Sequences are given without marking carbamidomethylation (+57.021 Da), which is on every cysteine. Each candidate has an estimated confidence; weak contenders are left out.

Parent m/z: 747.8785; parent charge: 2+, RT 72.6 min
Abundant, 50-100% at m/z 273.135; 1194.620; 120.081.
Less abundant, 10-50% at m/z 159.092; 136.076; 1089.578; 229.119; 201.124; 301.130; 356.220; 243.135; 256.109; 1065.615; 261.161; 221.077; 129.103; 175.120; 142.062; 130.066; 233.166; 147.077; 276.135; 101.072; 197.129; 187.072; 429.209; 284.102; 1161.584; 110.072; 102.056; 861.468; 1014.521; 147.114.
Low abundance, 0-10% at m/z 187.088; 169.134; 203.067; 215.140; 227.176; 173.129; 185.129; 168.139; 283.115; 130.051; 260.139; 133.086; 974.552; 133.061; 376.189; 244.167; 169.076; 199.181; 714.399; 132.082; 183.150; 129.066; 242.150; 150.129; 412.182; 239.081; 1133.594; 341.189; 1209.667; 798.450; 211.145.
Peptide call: NWPSRPYLFLDS (confidence 0.50)
Ions assigned:
m/z 120.081: F immonium
m/z 136.076: Y immonium
m/z 159.092: W immonium
m/z 201.124: LD-CO internal
m/z 203.067: y2-H2O
m/z 221.077: y2
m/z 229.119: LD internal
m/z 233.166: LF-CO internal
m/z 261.161: LF internal
m/z 273.135: a2
m/z 284.102: b2-NH3
m/z 301.130: b2
m/z 376.189: FLD internal
m/z 714.399: PSRPYL internal
m/z 1014.521: b8
m/z 1133.594: a9
m/z 1161.584: b9
m/z 1194.620: y10

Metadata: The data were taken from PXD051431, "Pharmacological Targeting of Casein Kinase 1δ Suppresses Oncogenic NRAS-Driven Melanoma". The sample originates from Homo sapiens. Sample details: strain: SK-MEL-103; material: cells; treatment: bait: FLAG-S-NRAS Q61R; extract: tandem affinity purification (anti-FLAG then S-protein). Enzyme: trypsin. Acquisition: HCD on Q Exactive.